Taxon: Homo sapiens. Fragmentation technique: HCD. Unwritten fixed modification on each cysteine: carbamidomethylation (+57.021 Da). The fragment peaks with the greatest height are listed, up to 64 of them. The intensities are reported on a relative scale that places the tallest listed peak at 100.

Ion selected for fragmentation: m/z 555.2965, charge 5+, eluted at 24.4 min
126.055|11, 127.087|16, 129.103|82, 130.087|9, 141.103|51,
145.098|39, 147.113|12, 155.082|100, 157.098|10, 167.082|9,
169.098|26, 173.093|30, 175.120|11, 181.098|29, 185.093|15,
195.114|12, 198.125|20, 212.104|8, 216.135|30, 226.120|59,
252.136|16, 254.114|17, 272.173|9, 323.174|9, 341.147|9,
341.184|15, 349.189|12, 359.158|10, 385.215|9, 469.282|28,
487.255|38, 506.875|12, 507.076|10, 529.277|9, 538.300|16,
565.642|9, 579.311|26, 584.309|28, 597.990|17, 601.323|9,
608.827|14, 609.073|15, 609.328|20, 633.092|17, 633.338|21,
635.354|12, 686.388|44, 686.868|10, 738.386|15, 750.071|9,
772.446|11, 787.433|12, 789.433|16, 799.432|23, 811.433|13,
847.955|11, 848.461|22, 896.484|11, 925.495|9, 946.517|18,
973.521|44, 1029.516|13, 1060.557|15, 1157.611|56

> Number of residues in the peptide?
Peptide length = 27 residues.

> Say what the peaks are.
147.113 [y1+ +K]; 469.282 [y4+ +PPQ]; 772.446 [y6+ +FR]; 946.517 [y8+ +SS]; 1060.557 [y9+ +N]; 1157.611 [y10+ +P]; 579.311 [y10++]; 686.868 [y12++ +SK]; 799.432 [y14++ +PQ]; 847.955 [y15++ +P]; 565.642 [y15+++]; 896.484 [y16++ +P]; 597.990 [y16+++]; 973.521 [y18++ +PG]; 750.071 [y21+++ +SSK]; 811.433 [y23+++ +PS]; 173.093 [b2+ +AT]; 341.184 [b4+ +AP]; 129.103 [y1-H2O+]; 130.087 [y1-NH3+]; 155.082 [b2-H2O+]; 226.120 [b3-H2O+]; 323.174 [b4-H2O+]; 145.098 [a2+]; 216.135 [a3+]; 141.103 [internal AP-CO]; 157.098 [internal PS-CO]; 167.082 [internal PS-H2O]; 169.098 [internal AP]; 185.093 [internal PS]; 195.114 [internal PP]; 212.104 [internal PN]; 252.136 [internal PGP]; 349.189 [internal PGPP]; 359.158 [internal PSSS]; 487.255 [internal PSSSK]; 538.300 [internal PPQSK]; 584.309 [internal PPSSSK]; 635.354 [internal PPPQSK]

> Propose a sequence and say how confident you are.
ATAPPSSSKPGPPPQSKPNSSFRPPQK, 0.99

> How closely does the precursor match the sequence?
Calculated m/z 555.2944 implies an error of +3.8 ppm.

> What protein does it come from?
Serine/threonine-protein kinase PAK 6 (PAK6, Q9NQU5), residues 270 to 296.